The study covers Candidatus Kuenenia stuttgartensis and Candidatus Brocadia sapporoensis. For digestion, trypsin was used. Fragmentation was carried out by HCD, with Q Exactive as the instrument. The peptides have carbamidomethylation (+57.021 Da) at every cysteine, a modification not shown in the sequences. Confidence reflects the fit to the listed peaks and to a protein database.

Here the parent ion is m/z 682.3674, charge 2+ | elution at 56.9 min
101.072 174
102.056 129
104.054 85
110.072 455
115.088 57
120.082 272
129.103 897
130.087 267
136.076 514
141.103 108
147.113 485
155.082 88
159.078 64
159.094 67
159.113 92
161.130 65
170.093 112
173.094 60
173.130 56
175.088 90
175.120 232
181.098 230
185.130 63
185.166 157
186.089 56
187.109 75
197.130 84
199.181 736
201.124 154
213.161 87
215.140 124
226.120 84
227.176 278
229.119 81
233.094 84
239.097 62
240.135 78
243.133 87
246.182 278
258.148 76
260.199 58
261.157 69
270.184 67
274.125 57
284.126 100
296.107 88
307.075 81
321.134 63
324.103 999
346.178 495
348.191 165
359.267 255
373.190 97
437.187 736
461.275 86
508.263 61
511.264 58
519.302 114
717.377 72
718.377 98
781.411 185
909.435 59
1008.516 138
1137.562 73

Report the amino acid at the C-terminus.
Lysine (K)

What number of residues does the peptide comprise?
12 residues long.

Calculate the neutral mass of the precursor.
Evaluating 2 × (m/z − 1.00728) gives 1362.720 Da.

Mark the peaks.
147.113 y1
261.157 y2
348.191 y3
461.275 y4
1008.516 y9
1137.562 y10
227.176 b2
129.103 y1-H2O
130.087 y1-NH3
199.181 a2
101.072 Q immonium
102.056 E immonium
120.082 F immonium

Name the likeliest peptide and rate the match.
LLESANFQISNK (confidence 99%)